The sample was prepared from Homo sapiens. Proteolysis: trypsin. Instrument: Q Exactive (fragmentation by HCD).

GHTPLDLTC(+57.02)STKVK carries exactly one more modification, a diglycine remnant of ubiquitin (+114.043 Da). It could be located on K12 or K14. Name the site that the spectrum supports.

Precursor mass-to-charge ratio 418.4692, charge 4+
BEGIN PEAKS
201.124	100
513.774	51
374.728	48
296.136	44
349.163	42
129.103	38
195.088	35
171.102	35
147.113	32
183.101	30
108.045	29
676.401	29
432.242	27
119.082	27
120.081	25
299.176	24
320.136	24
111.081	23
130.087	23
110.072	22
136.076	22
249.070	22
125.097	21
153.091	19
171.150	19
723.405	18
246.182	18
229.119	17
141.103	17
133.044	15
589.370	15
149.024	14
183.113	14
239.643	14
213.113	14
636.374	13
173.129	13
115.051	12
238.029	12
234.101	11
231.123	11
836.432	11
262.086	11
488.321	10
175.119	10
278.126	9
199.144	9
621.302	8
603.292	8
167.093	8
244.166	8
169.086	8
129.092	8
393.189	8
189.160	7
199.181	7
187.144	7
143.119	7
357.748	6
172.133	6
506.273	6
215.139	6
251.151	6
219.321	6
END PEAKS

So it is K12: GHTPLDLTC(+57.02)STK(+114.04)VK. The ion evidence from y1 at 147.113 and y2 at 246.182 matches a modified K12 and not a modification on K14.

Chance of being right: 0.99
Interpreted peaks: 296.136 is b3, 129.103 is y1-H2O, 195.088 is b2, 147.113 is y1, 676.401 is y5, 130.087 is y1-NH3, 110.072 is imm. H, 246.182 is y2, 133.044 is imm. C(cam), 589.370 is y4, 836.432 is y6, 488.321 is y3, 278.126 is b3-H2O, 621.302 is b6, 603.292 is b6-H2O, 167.093 is a2, 393.189 is b4, 506.273 is b5